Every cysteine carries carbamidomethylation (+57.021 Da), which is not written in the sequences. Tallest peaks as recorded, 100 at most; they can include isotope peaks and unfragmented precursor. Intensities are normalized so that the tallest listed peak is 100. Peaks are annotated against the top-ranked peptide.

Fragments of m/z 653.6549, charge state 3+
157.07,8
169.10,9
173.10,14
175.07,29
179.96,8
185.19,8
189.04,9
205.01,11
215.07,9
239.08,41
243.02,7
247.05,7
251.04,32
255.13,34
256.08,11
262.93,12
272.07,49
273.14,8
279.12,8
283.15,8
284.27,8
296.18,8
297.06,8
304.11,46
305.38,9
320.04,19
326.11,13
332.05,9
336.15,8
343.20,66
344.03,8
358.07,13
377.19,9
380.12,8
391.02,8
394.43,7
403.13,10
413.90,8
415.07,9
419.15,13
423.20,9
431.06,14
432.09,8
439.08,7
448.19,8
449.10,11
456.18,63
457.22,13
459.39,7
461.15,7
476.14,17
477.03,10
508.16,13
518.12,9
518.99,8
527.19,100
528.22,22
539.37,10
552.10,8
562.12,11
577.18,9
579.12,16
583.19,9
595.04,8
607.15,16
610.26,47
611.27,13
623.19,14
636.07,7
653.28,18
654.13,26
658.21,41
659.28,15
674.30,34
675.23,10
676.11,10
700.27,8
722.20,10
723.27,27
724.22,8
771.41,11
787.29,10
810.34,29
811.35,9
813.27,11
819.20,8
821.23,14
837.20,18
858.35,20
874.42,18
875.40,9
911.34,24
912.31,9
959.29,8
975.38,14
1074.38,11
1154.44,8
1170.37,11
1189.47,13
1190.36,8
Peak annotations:
175.07  y_1
272.07  y_2
343.20  y_3
456.18  y_4
527.19  y_5
674.30  y_6
787.29  y_7
394.43  y_7++
874.42  y_8
975.38  y_9
189.04  b_2
304.11  b_3
508.16  b_5
607.15  b_6
821.23  b_8
157.07  y_1-H2O
326.11  y_3-NH3
1154.44  b_11-H2O
457.22  y_4 iso1
528.22  y_5 iso1
675.23  y_6 iso1
875.40  y_8 iso1
Shortlist:
1. MGDFGVVDYTSLM[Oxidation]ALAPR - 55%
2. M[Oxidation]GDFGVVDYTSLMALAPR - 40%
The fragments leave the site open.
Measured neutral mass: 1957.943 Da

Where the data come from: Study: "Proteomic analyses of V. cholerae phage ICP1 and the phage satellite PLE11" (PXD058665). The study covers Vibrio cholerae O1 biovar El Tor str. N16961 and Vibrio phage ICP1_2006_E. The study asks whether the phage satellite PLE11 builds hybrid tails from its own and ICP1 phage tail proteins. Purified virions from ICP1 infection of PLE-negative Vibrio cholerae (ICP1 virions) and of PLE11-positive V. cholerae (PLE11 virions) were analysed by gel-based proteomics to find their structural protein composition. Experimental condition: strain: ICP1_2006_Dha_E deltaCRISPR deltacas2-3; material: purified ICP1 virions; genotype: PLE-negative host; treatment: infection with ICP1_2006_Dha_E deltaCRISPR deltacas2-3 at MOI 2.5. Digestion was done with trypsin. Recorded with HCD fragmentation (instrument: Orbitrap Fusion Lumos). Expect fragment mass errors of up to 0.5 m/z.